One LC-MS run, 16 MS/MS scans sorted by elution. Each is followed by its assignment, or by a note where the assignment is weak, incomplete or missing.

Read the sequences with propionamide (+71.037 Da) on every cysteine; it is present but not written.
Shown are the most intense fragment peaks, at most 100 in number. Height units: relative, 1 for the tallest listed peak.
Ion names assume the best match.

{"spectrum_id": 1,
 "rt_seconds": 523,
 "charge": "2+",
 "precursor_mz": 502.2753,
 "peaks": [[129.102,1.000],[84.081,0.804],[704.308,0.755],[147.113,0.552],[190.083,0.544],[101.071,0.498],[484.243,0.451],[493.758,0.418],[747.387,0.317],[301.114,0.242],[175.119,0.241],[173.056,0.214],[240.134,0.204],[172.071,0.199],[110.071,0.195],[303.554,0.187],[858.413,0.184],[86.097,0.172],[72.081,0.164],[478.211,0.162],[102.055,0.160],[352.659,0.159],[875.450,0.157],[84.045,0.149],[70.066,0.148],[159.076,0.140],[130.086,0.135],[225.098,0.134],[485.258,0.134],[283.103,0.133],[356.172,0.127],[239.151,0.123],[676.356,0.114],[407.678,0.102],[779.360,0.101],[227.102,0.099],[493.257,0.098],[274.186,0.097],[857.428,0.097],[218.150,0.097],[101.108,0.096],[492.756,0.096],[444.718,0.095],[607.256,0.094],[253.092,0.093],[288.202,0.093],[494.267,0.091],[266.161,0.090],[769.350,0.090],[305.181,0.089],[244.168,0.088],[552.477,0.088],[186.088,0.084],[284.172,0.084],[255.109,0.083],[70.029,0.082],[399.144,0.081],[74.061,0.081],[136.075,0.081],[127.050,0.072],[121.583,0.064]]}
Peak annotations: 147.113 is y1, 218.150 is y2, 305.181 is y3, 676.356 is y6, 747.387 is y7, 875.450 is y8, 857.428 is b8, 129.102 is y1-H2O, 130.086 is y1-NH3, 858.413 is y8-NH3, 239.151 is b2-H2O, 240.134 is b2-NH3, 101.108 is a1, 493.758 is prec-NH3 2+, 84.045 is immonium E-H2O, 84.081 is immonium K-NH3, 86.097 is immonium L/I, 101.071 is immonium Q, 102.055 is immonium E
First choice: KQAEEISAK (firm, 99%)
Backbone bonds with an ion: 6 of 8
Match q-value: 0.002
Source protein: Plectin (PLEC, A0A3Q1MRS3)
Residues: 2575-2583

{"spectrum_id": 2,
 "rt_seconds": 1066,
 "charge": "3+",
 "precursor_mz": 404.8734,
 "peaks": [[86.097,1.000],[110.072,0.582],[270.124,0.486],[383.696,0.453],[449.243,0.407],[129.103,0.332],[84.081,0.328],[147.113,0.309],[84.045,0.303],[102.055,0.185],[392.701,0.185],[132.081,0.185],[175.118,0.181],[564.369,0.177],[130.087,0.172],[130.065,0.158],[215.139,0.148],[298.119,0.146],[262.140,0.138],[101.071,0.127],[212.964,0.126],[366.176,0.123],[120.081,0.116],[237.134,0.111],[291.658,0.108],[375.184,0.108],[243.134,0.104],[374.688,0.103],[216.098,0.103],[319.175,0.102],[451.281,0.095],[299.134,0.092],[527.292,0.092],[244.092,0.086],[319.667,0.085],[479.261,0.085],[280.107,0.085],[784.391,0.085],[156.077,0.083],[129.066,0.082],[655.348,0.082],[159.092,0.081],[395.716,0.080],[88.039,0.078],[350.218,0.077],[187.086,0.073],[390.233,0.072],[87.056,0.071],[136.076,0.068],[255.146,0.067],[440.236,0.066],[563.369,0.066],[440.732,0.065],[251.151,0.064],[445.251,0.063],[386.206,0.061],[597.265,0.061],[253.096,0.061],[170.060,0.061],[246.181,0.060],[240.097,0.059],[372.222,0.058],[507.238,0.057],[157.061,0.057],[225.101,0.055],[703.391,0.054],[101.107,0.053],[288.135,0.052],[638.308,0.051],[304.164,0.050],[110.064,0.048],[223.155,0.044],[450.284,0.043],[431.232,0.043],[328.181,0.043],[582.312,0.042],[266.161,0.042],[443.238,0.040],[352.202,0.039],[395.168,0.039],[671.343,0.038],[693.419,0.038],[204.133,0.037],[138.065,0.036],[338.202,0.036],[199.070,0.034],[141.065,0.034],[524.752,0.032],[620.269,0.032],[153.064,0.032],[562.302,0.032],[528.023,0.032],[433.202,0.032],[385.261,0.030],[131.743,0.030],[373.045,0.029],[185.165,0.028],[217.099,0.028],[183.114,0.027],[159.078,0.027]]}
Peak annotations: 147.113 is y1, 262.140 is y2, 390.233 is y3, 527.292 is y4, 655.348 is y5, 328.181 is y5 2+, 784.391 is y6, 392.701 is y6 2+, 449.243 is y7 2+, 129.103 is y1-H2O, 130.087 is y1-NH3, 372.222 is y3-H2O, 255.146 is y4-H2O 2+, 319.175 is y5-H2O 2+, 319.667 is y5-NH3 2+, 383.696 is y6-H2O 2+, 440.236 is y7-H2O 2+, 440.732 is y7-NH3 2+, 298.119 is b2-H2O, 524.752 is b8-H2O 2+, 102.055 is a1, 288.135 is a2, 215.139 is internal LE-CO, 243.134 is internal LE, 266.161 is internal HK, 395.168 is internal EQH, 84.045 is immonium E-H2O, 84.081 is immonium K-NH3, 86.097 is immonium L/I, 88.039 is immonium D, 101.071 is immonium Q, 101.107 is immonium K, 110.072 is immonium H, 159.092 is immonium W
First choice: EWLEQHKDK (firm, 99%)
Backbone bonds with an ion: 7 of 8
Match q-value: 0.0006
Source protein: ADP-ribose glycohydrolase MACROD1 (MACROD1, Q2KHU5)
Residues: 289-297

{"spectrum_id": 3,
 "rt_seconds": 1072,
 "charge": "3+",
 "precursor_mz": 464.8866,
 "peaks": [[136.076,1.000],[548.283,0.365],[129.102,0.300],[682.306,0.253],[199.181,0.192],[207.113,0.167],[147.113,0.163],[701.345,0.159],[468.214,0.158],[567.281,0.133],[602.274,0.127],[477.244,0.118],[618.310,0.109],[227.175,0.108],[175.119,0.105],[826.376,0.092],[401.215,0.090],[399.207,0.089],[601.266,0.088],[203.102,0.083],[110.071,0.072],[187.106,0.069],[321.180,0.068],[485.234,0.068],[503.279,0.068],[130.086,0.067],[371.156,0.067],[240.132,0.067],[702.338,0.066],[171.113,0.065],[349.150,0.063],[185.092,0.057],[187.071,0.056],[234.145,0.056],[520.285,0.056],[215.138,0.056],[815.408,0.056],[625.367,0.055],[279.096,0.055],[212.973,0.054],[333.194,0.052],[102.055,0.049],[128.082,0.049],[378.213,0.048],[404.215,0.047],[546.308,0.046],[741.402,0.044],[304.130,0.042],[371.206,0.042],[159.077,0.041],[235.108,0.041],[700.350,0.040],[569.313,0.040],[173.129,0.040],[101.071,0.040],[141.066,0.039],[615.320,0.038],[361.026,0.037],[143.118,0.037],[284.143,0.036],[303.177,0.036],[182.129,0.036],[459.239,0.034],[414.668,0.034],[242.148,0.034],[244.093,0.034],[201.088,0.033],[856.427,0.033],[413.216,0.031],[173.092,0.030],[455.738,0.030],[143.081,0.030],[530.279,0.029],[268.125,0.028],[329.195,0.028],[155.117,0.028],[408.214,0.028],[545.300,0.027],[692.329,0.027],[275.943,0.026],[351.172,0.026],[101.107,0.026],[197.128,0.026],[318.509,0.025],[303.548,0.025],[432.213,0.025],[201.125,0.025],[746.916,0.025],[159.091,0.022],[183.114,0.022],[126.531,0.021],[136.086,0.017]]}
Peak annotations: 147.113 is y1, 234.145 is y2, 321.180 is y3, 468.214 is y4, 567.281 is y5, 284.143 is y5 2+, 682.306 is y6, 477.244 is b5, 548.283 is b6, 826.376 is b8, 129.102 is y1-H2O, 130.086 is y1-NH3, 404.215 is y4-CH4SO, 618.310 is y6-CH4SO, 414.668 is y7-NH3 2+, 182.129 is b2-H2O, 183.114 is b2-NH3, 459.239 is b5-H2O, 530.279 is b6-H2O, 101.107 is a1, 520.285 is a6, 349.150 is internal AYGG, 136.076 is immonium Y
First choice: KAYGGAYDVM[Oxidation]SSK (firm, 99%)
Backbone bonds with an ion: 8 of 12
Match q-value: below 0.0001
Source protein: Propionyl-CoA carboxylase beta chain, mitochondrial (PCCB, Q2TBR0)
Residues: 433-445

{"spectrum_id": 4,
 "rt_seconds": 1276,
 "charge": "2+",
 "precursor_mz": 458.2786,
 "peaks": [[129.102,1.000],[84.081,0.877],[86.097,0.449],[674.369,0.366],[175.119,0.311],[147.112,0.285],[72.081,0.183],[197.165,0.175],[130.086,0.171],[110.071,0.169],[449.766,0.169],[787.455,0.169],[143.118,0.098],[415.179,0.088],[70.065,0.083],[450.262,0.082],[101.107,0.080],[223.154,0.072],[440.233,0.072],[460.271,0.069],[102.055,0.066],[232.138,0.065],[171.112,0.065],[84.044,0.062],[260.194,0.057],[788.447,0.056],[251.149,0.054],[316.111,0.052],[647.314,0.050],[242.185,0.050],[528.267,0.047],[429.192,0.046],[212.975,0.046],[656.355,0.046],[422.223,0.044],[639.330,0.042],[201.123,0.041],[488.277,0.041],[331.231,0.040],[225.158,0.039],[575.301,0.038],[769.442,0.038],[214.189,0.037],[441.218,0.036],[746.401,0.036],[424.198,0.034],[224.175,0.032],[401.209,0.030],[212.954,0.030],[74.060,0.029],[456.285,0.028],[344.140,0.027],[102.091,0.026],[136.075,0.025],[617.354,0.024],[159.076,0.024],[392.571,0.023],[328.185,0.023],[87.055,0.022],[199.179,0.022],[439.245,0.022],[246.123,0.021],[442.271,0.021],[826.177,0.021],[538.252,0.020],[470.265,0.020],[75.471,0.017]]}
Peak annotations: 147.112 is y1, 260.194 is y2, 331.231 is y3, 460.271 is y4, 575.301 is y5, 674.369 is y6, 787.455 is y7, 242.185 is b2, 456.285 is b4, 656.355 is b6, 769.442 is b7, 129.102 is y1-H2O, 130.086 is y1-NH3, 442.271 is y4-H2O, 224.175 is b2-H2O, 225.158 is b2-NH3, 639.330 is b6-NH3, 101.107 is a1, 214.189 is a2, 449.766 is prec-NH3 2+, 316.111 is internal DEA, 328.185 is internal IVD, 415.179 is internal VDEA, 429.192 is internal DEAI, 72.081 is immonium V, 84.044 is immonium E-H2O, 84.081 is immonium K-NH3, 86.097 is immonium L/I, 102.055 is immonium E
First choice: KIVDEAIK (firm, 99%)
Backbone bonds with an ion: 7 of 7
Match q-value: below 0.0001

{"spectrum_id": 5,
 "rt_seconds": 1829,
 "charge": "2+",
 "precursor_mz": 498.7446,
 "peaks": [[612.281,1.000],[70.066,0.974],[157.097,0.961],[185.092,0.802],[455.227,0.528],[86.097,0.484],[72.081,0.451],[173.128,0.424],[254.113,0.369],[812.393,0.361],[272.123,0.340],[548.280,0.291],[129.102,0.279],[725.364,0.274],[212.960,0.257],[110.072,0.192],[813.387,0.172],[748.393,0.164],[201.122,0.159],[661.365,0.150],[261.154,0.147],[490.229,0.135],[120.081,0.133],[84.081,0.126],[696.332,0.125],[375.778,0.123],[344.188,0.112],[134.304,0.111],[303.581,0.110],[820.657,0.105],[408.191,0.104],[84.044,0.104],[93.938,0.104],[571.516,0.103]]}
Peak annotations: 261.154 is y2, 408.191 is y3, 612.281 is y5, 725.364 is y6, 812.393 is y7, 455.227 is y8 2+, 185.092 is b2, 272.123 is b3, 129.102 is y1-H2O, 548.280 is y5-CH4SO, 661.365 is y6-CH4SO, 748.393 is y7-CH4SO, 254.113 is b3-H2O, 157.097 is a2, 490.229 is prec-NH3 2+, 173.128 is internal SI-CO, 201.122 is internal SI, 70.066 is immonium P, 84.081 is immonium K-NH3, 86.097 is immonium L/I, 120.081 is immonium F
First choice: SPSIGFM[Oxidation]NK (firm, 99%)
Backbone bonds with an ion: 6 of 8
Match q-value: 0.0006
Source protein: Ubiquitin-conjugating enzyme E2 H (UBE2H, Q32LN1)
Residues: 65-73

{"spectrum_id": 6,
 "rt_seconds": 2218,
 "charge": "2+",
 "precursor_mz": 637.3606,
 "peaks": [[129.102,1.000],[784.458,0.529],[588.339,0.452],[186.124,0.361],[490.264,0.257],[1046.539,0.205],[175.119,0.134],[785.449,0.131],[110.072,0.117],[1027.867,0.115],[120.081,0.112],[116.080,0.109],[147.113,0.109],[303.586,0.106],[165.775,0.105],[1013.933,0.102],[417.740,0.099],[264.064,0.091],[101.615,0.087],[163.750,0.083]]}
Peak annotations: 147.113 is y1, 588.339 is y6, 784.458 is y8, 1046.539 is y10, 490.264 is b4, 129.102 is y1-H2O, 120.081 is immonium F
First choice: KVFDPVPSGVTK (good, 90%)
Backbone bonds with an ion: 4 of 11
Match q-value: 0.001
Source protein: ATP-dependent RNA helicase A (DHX9, Q28141)
Residues: 694-705

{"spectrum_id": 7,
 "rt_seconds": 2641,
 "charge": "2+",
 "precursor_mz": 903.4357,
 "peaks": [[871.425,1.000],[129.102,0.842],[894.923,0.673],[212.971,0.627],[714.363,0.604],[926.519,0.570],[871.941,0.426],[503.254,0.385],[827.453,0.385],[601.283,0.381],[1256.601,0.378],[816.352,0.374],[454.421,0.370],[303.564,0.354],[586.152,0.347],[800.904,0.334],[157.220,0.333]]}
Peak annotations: 503.254 is y4, 601.283 is b5, 714.363 is b6, 827.453 is b7, 926.519 is b8, 129.102 is y1-H2O, 816.352 is y7-CH4SO, 894.923 is prec-NH3 2+
First choice: KLEDDILVM[Oxidation]DDQNNK (good, 90%)
Backbone bonds with an ion: 5 of 14
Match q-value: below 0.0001
Source protein: Myosin-11 (MYH11, A0A3Q1LWN6)
Residues: 989-1003

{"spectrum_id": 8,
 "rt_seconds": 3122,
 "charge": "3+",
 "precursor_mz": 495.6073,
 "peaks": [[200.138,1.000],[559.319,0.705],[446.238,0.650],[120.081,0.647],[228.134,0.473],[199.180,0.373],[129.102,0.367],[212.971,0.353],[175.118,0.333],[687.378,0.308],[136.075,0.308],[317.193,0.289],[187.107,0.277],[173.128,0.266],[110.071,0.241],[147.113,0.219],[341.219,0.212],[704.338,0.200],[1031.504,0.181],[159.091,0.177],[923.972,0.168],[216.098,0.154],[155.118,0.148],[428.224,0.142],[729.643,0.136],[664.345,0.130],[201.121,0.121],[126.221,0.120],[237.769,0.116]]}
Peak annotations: 175.118 is y1, 317.193 is y3, 446.238 is y4, 559.319 is y5, 687.378 is y6, 1031.504 is y9, 228.134 is b2, 341.219 is b3, 428.224 is y4-H2O, 200.138 is a2, 216.098 is internal TN
First choice: NILLTNEQLEAAR (firm, 99%)
Backbone bonds with an ion: 8 of 12
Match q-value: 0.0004
Source protein: Sideroflexin-1 (SFXN1, Q5E9M8)
Residues: 36-48

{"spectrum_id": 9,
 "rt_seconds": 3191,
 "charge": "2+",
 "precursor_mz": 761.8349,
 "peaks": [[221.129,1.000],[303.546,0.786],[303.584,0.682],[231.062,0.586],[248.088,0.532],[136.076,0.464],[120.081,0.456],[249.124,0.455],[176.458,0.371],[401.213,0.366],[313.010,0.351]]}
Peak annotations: 248.088 is y2, 249.124 is b2, 231.062 is y2-NH3, 221.129 is a2, 120.081 is immonium F
First choice: TFTNIHWM[Oxidation]EVND (tentative, 60%)

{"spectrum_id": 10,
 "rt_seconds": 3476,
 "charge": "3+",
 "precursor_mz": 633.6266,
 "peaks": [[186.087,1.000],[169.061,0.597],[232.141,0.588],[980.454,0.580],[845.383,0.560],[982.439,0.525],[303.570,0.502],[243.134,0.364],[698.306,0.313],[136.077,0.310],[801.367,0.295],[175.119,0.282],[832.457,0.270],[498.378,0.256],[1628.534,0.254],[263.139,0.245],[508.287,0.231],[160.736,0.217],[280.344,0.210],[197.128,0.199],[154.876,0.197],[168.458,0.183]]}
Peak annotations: 175.119 is y1, 232.141 is y2, 698.306 is y6, 845.383 is y7, 982.439 is y8, 186.087 is b2, 169.061 is b2-NH3, 243.134 is internal IE, 136.077 is immonium Y
First choice: GQIEFENVHFSYTDGR (good, 90%)
Backbone bonds with an ion: 6 of 15
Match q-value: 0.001
Source protein: ATP-binding cassette sub-family B member 6 (ABCB6, A5D7P7)
Residues: 590-605

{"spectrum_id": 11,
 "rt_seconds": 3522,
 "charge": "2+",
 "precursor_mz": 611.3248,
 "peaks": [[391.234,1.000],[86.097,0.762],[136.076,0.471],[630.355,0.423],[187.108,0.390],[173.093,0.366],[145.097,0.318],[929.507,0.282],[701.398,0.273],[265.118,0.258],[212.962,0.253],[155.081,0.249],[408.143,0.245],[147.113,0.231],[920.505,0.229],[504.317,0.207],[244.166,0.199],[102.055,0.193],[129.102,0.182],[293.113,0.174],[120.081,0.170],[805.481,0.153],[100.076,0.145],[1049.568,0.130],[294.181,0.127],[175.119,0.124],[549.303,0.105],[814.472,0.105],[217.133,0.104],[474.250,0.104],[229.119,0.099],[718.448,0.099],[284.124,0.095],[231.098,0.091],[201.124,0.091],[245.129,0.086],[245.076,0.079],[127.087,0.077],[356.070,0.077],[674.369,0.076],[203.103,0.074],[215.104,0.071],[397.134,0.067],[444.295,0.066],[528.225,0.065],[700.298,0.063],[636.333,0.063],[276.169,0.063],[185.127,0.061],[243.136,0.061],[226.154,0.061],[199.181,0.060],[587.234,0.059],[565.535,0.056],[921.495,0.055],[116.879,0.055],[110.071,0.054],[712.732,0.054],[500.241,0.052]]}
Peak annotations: 147.113 is y1, 294.181 is y2, 391.234 is y3, 504.317 is y4, 718.448 is y6, 805.481 is y7, 920.505 is y8, 173.093 is b2, 129.102 is y1-H2O, 276.169 is y2-H2O, 155.081 is b2-H2O, 284.124 is b3-H2O, 587.234 is b6-H2O, 145.097 is a2, 203.103 is internal TE-CO, 217.133 is internal PF-CO, 231.098 is internal TE, 245.076 is internal ED, 245.129 is internal PF, 86.097 is immonium L/I, 102.055 is immonium E, 120.081 is immonium F
First choice: ATEDSTLLPFK (good, 90%)
Backbone bonds with an ion: 8 of 10
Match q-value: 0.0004
Source protein: Unconventional myosin-VIIb (MYO7B, A0AAA9T0J5)
Residues: 1538-1548
Probably mixed in: YEDLAGEVLGR, charge 2, m/z 611.31; its peaks: 175.119 is y1, 293.113 is b2, 408.143 is b3, 444.295 is y4, 630.355 is y6, 701.398 is y7, 929.507 is y9

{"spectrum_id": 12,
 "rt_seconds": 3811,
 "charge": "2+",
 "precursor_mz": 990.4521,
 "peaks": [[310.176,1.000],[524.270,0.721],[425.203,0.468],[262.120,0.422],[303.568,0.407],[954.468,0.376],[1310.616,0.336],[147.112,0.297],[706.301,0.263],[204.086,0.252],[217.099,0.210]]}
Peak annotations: 147.112 is y1, 310.176 is y2, 425.203 is y3, 524.270 is y4, 954.468 is y7, 1310.616 is y10, 262.120 is b2
First choice: FNSGTYNNQWMIVDYK (good, 90%)
Backbone bonds with an ion: 7 of 15
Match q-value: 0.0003
Source protein: Putative phospholipase B-like 2 (PLBD2, Q2KIY5)
Residues: 369-384

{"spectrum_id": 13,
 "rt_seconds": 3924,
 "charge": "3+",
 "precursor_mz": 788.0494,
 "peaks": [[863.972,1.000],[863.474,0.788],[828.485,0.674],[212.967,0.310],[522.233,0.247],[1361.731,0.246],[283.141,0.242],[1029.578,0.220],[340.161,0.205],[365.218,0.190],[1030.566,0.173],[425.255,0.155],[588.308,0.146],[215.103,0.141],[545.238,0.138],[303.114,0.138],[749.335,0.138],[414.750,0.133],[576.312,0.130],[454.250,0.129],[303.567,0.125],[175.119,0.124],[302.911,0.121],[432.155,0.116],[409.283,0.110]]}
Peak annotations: 175.119 is y1, 414.750 is y7 2+, 1029.578 is y9, 303.114 is b2, 432.155 is b3, 545.238 is b4
First choice: CQEILEVDCSASNPTQTLLR (good, 90%)
Backbone bonds with an ion: 6 of 19
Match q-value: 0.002
Source protein: Clusterin (CLU, P17697)
Residues: 297-316

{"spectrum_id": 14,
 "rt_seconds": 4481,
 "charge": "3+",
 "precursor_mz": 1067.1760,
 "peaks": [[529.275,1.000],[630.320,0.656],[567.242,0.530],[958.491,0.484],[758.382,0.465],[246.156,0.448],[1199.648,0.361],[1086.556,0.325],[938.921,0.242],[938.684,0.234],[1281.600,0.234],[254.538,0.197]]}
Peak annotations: 246.156 is y2, 529.275 is y5, 630.320 is y6, 758.382 is y7, 958.491 is y9, 1086.556 is y10, 1199.648 is y11, 1281.600 is b14, 567.242 is internal PPGEGE
First choice: FVPPGEGEPGAGDAGLEGSFELQSLQTPADAR (good, 90%)
Backbone bonds with an ion: 8 of 31
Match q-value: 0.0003
Source protein: Kelch repeat and BTB domain containing 11 (KBTBD11, E1BF13)
Residues: 587-618

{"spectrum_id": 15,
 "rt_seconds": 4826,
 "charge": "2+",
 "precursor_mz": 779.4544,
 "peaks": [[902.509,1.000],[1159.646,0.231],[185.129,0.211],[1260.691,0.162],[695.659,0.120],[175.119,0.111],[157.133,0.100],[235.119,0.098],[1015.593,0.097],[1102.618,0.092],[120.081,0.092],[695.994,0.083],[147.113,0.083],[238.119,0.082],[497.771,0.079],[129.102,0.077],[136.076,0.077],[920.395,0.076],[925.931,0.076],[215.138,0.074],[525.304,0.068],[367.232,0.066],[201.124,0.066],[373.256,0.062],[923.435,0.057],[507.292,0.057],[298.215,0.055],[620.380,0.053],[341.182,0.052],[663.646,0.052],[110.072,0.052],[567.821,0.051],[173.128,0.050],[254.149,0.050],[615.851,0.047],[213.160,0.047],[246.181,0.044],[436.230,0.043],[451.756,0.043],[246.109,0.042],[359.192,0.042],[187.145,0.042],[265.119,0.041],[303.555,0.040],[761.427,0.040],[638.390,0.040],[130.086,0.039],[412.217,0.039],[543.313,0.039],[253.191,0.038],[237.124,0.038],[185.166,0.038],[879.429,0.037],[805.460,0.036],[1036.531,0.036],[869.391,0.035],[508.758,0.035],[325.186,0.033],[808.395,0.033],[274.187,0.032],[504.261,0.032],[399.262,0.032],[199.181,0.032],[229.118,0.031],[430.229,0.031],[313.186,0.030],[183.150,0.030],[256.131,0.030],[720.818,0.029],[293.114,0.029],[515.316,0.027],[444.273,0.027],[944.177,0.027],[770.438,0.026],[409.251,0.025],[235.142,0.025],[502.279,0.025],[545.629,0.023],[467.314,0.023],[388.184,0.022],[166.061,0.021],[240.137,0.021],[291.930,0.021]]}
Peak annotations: 175.119 is y1, 274.187 is y2, 373.256 is y3, 805.460 is y7, 902.509 is y8, 451.756 is y8 2+, 1015.593 is y9, 1102.618 is y10, 1159.646 is y11, 1260.691 is y12, 185.129 is b2, 298.215 is b3, 399.262 is b4, 543.313 is b6, 525.304 is b6-H2O, 638.390 is b7-H2O, 157.133 is a2, 515.316 is a6, 173.128 is internal SL-CO, 187.145 is internal LT-CO, 201.124 is internal SL, 215.138 is internal LT, 229.118 is internal ID, 246.109 is internal TGS, 359.192 is internal LTGS, 120.081 is immonium F
First choice: ALLTGSLPGFIDVVR (firm, 99%)
Backbone bonds with an ion: 10 of 14
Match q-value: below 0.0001
Source protein: Phosphatidylinositol glycan anchor biosynthesis class G (PIGG, A0AAF6DLK5)
Residues: 119-133

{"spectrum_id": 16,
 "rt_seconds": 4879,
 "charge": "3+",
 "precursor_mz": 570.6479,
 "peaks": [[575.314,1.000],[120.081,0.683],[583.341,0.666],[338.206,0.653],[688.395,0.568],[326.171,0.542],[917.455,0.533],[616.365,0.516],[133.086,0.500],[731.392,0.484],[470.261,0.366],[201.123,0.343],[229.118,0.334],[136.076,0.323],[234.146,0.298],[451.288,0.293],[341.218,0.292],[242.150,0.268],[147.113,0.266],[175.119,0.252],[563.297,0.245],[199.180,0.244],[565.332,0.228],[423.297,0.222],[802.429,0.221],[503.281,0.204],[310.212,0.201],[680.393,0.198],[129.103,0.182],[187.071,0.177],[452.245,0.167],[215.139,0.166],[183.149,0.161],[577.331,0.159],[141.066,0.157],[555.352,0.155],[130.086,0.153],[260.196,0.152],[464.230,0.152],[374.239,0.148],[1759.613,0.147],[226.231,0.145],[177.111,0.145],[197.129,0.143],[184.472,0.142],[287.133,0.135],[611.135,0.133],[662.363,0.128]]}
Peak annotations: 147.113 is y1, 260.196 is y2, 374.239 is y3, 503.281 is y4, 616.365 is y5, 731.392 is y6, 802.429 is y7, 917.455 is y8, 242.150 is b2, 470.261 is b4, 583.341 is b5, 680.393 is b6, 129.103 is y1-H2O, 130.086 is y1-NH3, 338.206 is b3-NH3, 452.245 is b4-H2O, 565.332 is b5-H2O, 555.352 is a5, 326.171 is internal DLP
First choice: QLLDLPLDADLENLK (firm, 99%)
Backbone bonds with an ion: 12 of 14
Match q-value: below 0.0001
Source protein: Centromere/kinetochore protein zw10 homolog (ZW10, A0AAF6DLP6)
Residues: 306-320

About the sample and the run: Organism of origin: Bos taurus. The sample: strain: German Holstein; material: kidney cortex and medulla; medium: total mixed ration, 15% crude protein. The digest was prepared with trypsin. Note that the instrument was Q Exactive HF.